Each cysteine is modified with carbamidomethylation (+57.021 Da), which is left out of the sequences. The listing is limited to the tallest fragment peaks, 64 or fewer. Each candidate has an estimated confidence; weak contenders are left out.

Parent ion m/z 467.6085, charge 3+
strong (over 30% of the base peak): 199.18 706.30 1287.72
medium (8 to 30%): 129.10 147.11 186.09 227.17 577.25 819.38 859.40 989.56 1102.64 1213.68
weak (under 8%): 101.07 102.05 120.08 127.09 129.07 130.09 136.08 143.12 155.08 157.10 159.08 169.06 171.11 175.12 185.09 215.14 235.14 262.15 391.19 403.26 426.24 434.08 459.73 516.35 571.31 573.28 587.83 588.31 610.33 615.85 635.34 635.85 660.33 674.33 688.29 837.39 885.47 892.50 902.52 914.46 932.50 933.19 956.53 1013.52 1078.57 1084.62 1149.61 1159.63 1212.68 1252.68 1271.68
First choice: IGQLSEKEIQKK (prob. 0.99)
Modified residues: none | Molecular formula: C61H109N17O20 | Precursor error: +0.1 ppm | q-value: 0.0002 | Species: Homo sapiens | Precursor neutral mass: 1399.804 Da | Order taken from the database: S5-E8, Q10-K11
Peak labels: {"y1": 147.11, "y3": 403.26, "y4": 516.35, "y8": 989.56, "y9": 1102.64, "y10++": 615.85, "y11": 1287.72, "b2": 171.11, "b8": 885.47, "y1-H2O": 129.10, "y1-NH3": 130.09, "y9-H2O": 1084.62, "y10-H2O": 1212.68, "y10-NH3": 1213.68, "y11-NH3++": 635.85, "a2": 143.12, "internal GQ": 186.09, "immonium Q": 101.07, "immonium E": 102.05}

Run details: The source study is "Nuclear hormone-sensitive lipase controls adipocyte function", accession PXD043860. Origin (species): Homo sapiens. Cleavage enzyme: trypsin. The spectra were recorded on Q Exactive. Peaks come from MaxQuant's processed lists, in which most multiply charged fragments are given as 1+.